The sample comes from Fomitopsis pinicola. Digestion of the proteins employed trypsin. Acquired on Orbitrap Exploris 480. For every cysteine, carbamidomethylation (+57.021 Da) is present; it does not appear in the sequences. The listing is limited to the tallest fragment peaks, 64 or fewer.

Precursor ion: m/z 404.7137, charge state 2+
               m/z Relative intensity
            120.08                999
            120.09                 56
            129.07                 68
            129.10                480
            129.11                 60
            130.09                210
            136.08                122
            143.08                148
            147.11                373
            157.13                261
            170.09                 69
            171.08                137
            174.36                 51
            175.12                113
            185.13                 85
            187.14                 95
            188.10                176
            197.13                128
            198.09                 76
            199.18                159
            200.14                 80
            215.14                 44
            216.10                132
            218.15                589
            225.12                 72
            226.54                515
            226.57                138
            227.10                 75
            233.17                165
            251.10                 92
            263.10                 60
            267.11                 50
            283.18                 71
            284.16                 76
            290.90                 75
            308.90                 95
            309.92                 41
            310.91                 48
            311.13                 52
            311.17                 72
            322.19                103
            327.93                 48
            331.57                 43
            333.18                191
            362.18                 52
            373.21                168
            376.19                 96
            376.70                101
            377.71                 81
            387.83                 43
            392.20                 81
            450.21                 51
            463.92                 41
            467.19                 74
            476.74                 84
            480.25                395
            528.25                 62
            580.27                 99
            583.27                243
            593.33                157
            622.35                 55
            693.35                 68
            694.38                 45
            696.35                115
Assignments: 120.08 = immonium F, 129.10 = y1-H2O, 130.09 = y1-NH3, 147.11 = y1, 188.10 = a2, 198.09 = b2-H2O, 200.14 = y2-H2O, 216.10 = b2, 218.15 = y2, 311.17 = b3-H2O, 333.18 = y3, 376.19 = internal IFD, 480.25 = y4, 593.33 = y5, 694.38 = y6
Sequences that fit: {"NTIFDAK": 0.99}
Calculated mass: 807.4127 Da; Matched intensity: 46%; Bond coverage: 6 of 6; Order not shown by the fragments: none